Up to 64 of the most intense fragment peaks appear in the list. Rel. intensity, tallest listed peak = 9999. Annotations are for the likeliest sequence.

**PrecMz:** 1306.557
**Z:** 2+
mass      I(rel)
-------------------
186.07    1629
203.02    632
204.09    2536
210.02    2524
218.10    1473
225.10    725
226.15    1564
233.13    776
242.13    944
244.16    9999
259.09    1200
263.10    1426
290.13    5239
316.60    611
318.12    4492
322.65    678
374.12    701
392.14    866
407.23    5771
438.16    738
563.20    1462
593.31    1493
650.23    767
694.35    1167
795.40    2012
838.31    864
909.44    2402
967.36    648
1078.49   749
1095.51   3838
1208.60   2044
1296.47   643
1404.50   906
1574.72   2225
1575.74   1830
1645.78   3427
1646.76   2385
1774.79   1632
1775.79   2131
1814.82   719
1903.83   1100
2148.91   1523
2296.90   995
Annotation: 244.16 = y2 | 407.23 = y3 | 593.31 = y4 | 694.35 = y5 | 795.40 = y6 | 909.44 = y7 | 1095.51 = y8 | 1208.60 = y9 | 1574.72 = y13 | 1645.78 = y14 | 1774.79 = y15 | 1903.83 = y16 | 318.12 = b2 | 838.31 = b6 | 967.36 = b7 | 1404.50 = b12 | 226.15 = y2-H2O | 1078.49 = y8-NH3 | 290.13 = a2 | 259.09 = internal EE | 263.10 = internal FD | 392.14 = internal FDE | 1775.79 = y15 M+1
Candidate: WMFDEEEAN(-nh3)GPDIWNTTWYPK (prob. 70%)
Measured neutral mass: 2611.099 Da

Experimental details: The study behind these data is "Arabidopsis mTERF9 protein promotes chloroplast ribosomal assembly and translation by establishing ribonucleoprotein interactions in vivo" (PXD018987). The material is from Arabidopsis thaliana. Protease for the digest: trypsin. Mass spectrometer: Q Exactive.